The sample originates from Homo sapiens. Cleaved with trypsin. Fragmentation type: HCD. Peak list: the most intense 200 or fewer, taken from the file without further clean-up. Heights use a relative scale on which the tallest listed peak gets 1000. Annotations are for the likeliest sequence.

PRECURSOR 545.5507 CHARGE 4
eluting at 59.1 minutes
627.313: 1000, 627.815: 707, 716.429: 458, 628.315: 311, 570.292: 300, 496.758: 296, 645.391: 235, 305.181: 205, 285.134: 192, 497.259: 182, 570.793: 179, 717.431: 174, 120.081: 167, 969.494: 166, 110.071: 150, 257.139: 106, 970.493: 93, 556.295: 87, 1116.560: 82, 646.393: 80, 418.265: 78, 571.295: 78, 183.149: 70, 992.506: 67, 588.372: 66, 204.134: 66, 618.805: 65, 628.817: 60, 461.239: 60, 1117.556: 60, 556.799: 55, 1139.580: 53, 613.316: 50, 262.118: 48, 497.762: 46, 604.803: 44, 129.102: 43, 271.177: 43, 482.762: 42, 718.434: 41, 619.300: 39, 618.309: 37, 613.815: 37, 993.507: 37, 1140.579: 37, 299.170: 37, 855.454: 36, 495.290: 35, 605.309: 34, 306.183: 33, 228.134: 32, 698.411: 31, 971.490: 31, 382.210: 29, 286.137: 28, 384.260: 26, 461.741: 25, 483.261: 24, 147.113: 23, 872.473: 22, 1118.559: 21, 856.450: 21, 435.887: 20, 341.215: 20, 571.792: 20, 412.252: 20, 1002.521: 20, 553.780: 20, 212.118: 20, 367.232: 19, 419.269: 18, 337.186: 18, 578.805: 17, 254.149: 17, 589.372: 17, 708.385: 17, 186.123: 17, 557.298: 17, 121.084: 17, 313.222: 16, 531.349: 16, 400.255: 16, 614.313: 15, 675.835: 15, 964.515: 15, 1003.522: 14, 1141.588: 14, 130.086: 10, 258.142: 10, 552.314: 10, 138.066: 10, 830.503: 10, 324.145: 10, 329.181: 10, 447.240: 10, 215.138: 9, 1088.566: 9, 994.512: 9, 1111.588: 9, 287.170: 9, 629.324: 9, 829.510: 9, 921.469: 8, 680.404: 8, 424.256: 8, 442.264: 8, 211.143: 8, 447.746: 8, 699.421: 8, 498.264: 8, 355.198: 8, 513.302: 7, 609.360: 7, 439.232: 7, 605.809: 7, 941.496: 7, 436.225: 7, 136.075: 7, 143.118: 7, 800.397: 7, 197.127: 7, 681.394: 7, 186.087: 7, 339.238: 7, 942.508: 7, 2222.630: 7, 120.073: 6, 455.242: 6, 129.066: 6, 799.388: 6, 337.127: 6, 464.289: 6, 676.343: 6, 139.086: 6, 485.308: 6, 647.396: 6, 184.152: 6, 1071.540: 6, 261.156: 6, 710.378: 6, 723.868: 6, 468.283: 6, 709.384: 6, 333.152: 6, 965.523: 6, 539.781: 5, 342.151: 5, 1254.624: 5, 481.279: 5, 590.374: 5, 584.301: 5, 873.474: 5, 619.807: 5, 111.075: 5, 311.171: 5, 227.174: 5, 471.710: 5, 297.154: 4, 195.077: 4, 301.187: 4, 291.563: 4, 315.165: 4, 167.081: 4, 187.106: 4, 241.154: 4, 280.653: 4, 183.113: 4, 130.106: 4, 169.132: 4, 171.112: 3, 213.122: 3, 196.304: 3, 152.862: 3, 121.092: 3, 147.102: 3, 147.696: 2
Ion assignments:
627.313  b10^2
627.815  b10^2 iso1
716.429  y8
628.315  b10^2 iso2
570.292  b9^2
496.758  b8^2
645.391  y7
305.181  y3
285.134  b2
497.259  b8^2 iso1
570.793  b9^2 iso1
717.431  y8 iso1
120.081  imm. F
110.071  imm. H
257.139  a2
646.393  y7 iso1
418.265  y4
571.295  b9^2 iso2
183.149  PL-CO internal
992.506  b8
588.372  y6
204.134  y2
618.805  b10-NH3^2
628.817  b10^2 iso3
461.239  b7^2
1139.580  b9
262.118  FN internal
497.762  b8^2 iso2
129.102  y1-H2O
718.434  y8 iso2
618.309  b10-H2O^2
993.507  b8 iso1
1140.579  b9 iso1
299.170  LAGG internal
306.183  y3 iso1
228.134  GGL internal
286.137  b2 iso1
461.741  b7^2 iso1
147.113  y1
341.215  GGLL internal
571.792  b9^2 iso3
419.269  y4 iso1
589.372  y6 iso1
186.123  y2-H2O
121.084  imm. F iso1
531.349  y5
400.255  y4-H2O
675.835  b11^2
964.515  a8
1141.588  b9 iso2
130.086  y1-NH3
258.142  a2 iso1
324.145  b3-H2O
215.138  LT internal
994.512  b8 iso2
1111.588  a9
287.170  y3-H2O
829.510  y9
921.469  b7
211.143  PL internal
498.264  b8^2 iso3
136.075  imm. Y
143.118  GL-CO internal
197.127  LT-H2O internal
186.087  AGG internal
455.242  b4
129.066  AG internal
676.343  b11^2 iso1
647.396  y7 iso2
184.152  PL-CO internal iso1
723.868  b12-NH3^2
333.152  AFN internal
965.523  a8 iso1
590.374  y6 iso2
111.075  imm. H iso1
227.174  LL internal
187.106  y2-NH3
130.106  y1-H2O iso1
171.112  GL internal
Candidate peptides:
* HFGLRFYAFNPLAGGLLTGK (0.99)
Formula: C105H155N27O24
Calculated monoisotopic mass: 2178.1738 Da
Precursor mass error: -0.1 ppm
Intensity explained: 78%
Bond coverage: 15 of 19
Protein: Aldo-keto reductase family 7 member A3 (AKR7A3, O95154)
Position in protein: 189-208